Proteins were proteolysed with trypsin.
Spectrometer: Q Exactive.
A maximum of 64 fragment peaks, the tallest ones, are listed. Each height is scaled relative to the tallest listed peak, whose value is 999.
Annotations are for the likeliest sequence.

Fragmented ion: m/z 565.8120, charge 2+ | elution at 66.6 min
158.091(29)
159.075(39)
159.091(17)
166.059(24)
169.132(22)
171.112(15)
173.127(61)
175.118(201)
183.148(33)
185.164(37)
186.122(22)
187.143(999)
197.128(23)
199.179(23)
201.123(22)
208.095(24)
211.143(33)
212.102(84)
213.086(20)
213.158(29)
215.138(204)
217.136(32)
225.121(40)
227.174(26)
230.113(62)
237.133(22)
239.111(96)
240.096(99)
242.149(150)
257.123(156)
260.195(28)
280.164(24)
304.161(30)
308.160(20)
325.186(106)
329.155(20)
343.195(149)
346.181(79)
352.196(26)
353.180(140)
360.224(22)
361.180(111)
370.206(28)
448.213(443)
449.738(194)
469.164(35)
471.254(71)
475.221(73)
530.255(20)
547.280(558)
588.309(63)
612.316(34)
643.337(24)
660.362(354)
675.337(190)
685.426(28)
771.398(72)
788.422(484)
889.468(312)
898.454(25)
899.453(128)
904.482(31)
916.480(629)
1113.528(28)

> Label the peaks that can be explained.
175.12 -> y1, 304.16 -> y2, 361.18 -> y3, 448.21 -> y4, 547.28 -> y5, 660.36 -> y6, 788.42 -> y7, 916.48 -> y8, 215.14 -> b2, 343.20 -> b3, 471.25 -> b4, 158.09 -> y1-NH3, 530.26 -> y5-NH3, 643.34 -> y6-NH3, 771.40 -> y7-NH3, 899.45 -> y8-NH3, 449.74 -> y8-H2O²⁺, 197.13 -> b2-H2O, 325.19 -> b3-H2O, 187.14 -> a2, 185.16 -> internal-IV-CO, 213.16 -> internal-IV, 242.15 -> internal-IQ, 257.12 -> internal-QQ, 370.21 -> internal-IQQ

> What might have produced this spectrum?
  TIQQIVSGER (prob. 99%)

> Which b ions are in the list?
b2, b3 and b4.